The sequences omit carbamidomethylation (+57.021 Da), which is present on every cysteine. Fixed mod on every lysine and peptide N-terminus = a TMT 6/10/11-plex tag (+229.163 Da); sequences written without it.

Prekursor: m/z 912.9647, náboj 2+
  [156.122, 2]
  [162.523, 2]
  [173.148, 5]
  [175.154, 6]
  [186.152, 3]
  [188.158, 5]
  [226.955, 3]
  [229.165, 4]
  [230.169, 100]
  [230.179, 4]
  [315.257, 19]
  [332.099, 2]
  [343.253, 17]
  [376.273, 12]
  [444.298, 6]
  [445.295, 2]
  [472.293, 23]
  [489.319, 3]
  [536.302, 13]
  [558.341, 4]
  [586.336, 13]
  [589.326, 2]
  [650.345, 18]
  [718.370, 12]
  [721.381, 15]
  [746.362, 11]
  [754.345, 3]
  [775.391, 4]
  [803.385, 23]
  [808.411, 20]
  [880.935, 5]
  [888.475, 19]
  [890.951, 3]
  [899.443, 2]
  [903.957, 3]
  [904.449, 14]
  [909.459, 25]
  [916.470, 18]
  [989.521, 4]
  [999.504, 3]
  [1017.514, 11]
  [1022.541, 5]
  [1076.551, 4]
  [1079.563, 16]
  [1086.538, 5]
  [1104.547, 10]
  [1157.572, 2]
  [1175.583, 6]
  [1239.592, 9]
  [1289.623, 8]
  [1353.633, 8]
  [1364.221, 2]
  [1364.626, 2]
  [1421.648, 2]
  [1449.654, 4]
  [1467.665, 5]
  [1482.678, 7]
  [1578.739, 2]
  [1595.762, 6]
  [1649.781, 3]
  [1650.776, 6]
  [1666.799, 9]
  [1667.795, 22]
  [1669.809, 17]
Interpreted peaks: y1+ = 376.273; y2+ = 536.302; y3+ = 650.345; y4+ = 721.381; y5+ = 808.411; y6+ = 909.459; y7+ = 1022.541; y8+ = 1079.563; y9+ = 1239.592; y10+ = 1353.633; y11+ = 1482.678; b1+ = 343.253; b2+ = 472.293; b3+ = 586.336; b4+ = 746.362; b5+ = 803.385; b6+ = 916.470; b7+ = 1017.514; b8+ = 1104.547; b9+ = 1175.583; b10+ = 1289.623; b11+ = 1449.654; b6-NH3+ = 899.443; b7-H2O+ = 999.504; b8-H2O+ = 1086.538; b9-H2O+ = 1157.572; a1+ = 315.257; a2+ = 444.298; a3+ = 558.341; a4+ = 718.370; a5+ = 775.391; a6+ = 888.475; a7+ = 989.521; a8+ = 1076.551; precursor-H2O++ = 903.957; precursor-NH3++ = 904.449; internal-NCG = 332.099; whole tag = 230.169
Possible peptides:
- LENCGITSANCK (99%)
PTMs: only the fixed ones; Elemental formula: C69[13C]8H131N19[15N]2O25S2; Calculated mass: 1823.9275 Da; Error: -7.0 ppm; Explained intensity: 79%; Backbone bonds with an ion: 11 of 11

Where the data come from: They suggest casein labelled with tandem mass tags (TMT) and measured in four runs, possibly as a method or standard test. Protein cleavage by trypsin. Fragmentation type: HCD.